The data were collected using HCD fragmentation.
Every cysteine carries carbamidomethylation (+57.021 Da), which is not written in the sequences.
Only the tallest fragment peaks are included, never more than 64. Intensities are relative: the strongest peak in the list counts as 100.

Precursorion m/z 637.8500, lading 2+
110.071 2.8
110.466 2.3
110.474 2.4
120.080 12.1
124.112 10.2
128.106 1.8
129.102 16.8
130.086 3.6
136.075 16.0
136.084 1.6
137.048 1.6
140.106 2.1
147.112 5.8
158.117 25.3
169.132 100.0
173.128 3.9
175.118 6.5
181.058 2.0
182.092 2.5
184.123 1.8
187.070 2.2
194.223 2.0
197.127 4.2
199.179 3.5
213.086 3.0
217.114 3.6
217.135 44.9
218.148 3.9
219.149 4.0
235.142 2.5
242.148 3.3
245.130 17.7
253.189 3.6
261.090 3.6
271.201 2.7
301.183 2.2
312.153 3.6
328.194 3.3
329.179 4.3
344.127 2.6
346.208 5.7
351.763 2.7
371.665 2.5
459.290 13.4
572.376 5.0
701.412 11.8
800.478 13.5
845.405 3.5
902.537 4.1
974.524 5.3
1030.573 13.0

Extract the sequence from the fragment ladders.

The neutral mass is 1273.685 Da for the 2+ precursor at m/z 637.8500.

y series, C-terminal residue first, counted from water plus a proton (19.018):
y1 147.112: +128.094 = K
y2 218.148: +71.036 = A
y3 346.208: +128.060 = Q
y4 459.290: +113.082 = L/I
y5 572.376: +113.086 = L/I
y6 701.412: +129.036 = E
y7 800.478: +99.066 = V
y9 1030.573: +230.095 = a gap that may be E + T, or M + V (this step gives no order)
Intact peptide (MH+) less the final y ion: 244.12 = a gap that may be F + P, or L/I + M (this step gives no order)

These steps get as far as [244.12 Da][230.095 Da]VELLQAK, leaving the gaps open. Any L could be I.

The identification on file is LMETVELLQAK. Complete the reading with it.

LM accounts for the 244.12 gap (calc. 244.125).
ET accounts for the 230.095 gap (calc. 230.090).
The whole peptide comes to 1273.695 Da, against 1273.685 measured.

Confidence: 0.99
Annotation: {"a2": 217.14, "b2": 245.13, "y1-18": 129.10, "y7": 800.48, "y4": 459.29, "y9": 1030.57, "y6": 701.41, "y1": 147.11, "y3": 346.21, "y5": 572.38, "y3-17": 329.18, "y2": 218.15, "y1-17": 130.09, "y3-18": 328.19}